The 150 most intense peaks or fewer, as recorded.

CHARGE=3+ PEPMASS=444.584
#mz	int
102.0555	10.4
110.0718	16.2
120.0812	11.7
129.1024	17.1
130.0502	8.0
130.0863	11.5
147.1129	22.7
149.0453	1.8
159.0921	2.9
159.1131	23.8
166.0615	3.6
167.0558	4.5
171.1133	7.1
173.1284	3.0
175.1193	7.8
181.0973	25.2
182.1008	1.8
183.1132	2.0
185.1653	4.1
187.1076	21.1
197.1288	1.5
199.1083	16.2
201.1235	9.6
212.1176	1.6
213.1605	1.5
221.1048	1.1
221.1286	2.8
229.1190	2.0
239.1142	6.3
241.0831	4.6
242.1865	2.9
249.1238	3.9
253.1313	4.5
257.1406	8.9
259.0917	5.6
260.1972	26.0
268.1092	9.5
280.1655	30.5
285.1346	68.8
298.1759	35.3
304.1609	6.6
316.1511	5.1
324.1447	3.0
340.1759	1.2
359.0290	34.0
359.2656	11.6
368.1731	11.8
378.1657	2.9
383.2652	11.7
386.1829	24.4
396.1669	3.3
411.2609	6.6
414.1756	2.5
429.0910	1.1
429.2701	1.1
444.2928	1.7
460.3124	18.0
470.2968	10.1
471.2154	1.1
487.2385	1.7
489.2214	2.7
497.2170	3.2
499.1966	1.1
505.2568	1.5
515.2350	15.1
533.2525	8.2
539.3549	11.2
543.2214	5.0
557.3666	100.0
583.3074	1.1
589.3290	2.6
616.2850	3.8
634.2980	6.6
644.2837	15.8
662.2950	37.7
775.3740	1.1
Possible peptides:
* FHTFEIPTVIK [firm, 99%]
PTMs: none
Elemental formula: C65H98N14O16
Calculated mass: 1330.7285 Da
Cleavages seen: 9 of 10
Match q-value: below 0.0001
Source protein: Choline dehydrogenase (gbsB, P71017)
Location: 13-23
Protein's organism: Bacillus subtilis
Precursor neutral mass: 1330.730 Da
Matched peaks: {"147.11": "y1", "260.20": "y2", "359.27": "y3", "460.31": "y4", "557.37": "y5", "285.13": "b2", "386.18": "b3", "533.25": "b4", "662.30": "b5", "775.37": "b6", "487.24": "b8++", "129.10": "y1-H2O", "130.09": "y1-NH3", "242.19": "y2-H2O", "539.35": "y5-H2O", "368.17": "b3-H2O", "515.24": "b4-H2O", "644.28": "b5-H2O", "257.14": "a2", "505.26": "a4", "634.30": "a5", "171.11": "int(PT-CO)", "173.13": "int(TV-CO)", "181.10": "int(PT-H2O)", "183.11": "int(TV-H2O)", "185.17": "int(VI-CO)", "199.11": "int(PT)", "201.12": "int(TV)", "213.16": "int(VI)", "221.10": "int(HT-H2O)", "221.13": "int(TF-CO)", "239.11": "int(HT)", "249.12": "int(TF)", "280.17": "int(PTV-H2O)", "298.18": "int(PTV)", "378.17": "int(TFE)", "411.26": "int(IPTV)", "102.06": "E immonium", "110.07": "H immonium", "120.08": "F immonium", "182.10": "int(PT-H2O) isotope"}

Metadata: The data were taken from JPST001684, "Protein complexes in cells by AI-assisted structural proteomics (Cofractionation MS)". Sample organism: Bacillus subtilis subsp. subtilis str. 168. Sample conditions: strain: 168. Digestion was done with trypsin. Mass spectrometer used: Q Exactive.